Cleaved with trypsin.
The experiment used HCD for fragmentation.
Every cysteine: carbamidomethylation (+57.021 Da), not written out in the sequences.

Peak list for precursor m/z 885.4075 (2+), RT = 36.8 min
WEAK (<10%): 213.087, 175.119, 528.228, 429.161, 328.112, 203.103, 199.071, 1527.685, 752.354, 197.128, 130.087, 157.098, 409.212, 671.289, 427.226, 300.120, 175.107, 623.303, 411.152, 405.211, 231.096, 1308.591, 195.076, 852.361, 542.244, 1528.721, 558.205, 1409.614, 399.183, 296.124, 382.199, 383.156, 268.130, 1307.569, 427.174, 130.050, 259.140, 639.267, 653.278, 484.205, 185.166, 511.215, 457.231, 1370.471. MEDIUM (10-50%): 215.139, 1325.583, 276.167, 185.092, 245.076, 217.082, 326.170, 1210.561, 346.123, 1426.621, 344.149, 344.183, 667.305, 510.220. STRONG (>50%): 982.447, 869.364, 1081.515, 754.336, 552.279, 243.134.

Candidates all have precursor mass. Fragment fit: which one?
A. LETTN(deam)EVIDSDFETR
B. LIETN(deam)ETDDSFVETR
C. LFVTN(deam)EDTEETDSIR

A = LETTN(deam)EVIDSDFETR. Matched b and y ions by option: 15 for A, 3 for B and 1 for C.

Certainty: confident, 99%
Interpreted peaks:
* 175.107 = int TT-CO
* 175.119 = y1
* 185.092 = int TT-H2O
* 199.071 = int TN(deam)-H2O
* 203.103 = int TT
* 213.087 = int ET-H2O
* 215.139 = a2
* 217.082 = int TN(deam)
* 231.096 = int ET
* 243.134 = b2
* 245.076 = int N(deam)E
* 259.140 = y2-NH3
* 276.167 = y2
* 326.170 = b3-H2O
* 328.112 = int TN(deam)E-H2O
* 344.183 = b3
* 346.123 = int TN(deam)E
* 405.211 = y3
* 457.231 = int N(deam)EVI
* 542.244 = b5-H2O
* 552.279 = y4
* 667.305 = y5
* 671.289 = b6-H2O
* 754.336 = y6
* 869.364 = y7
* 982.447 = y8
* 1081.515 = y9
* 1210.561 = y10
* 1307.569 = y11-H2O
* 1325.583 = y11
* 1409.614 = y12-NH3
* 1426.621 = y12
* 1527.685 = y13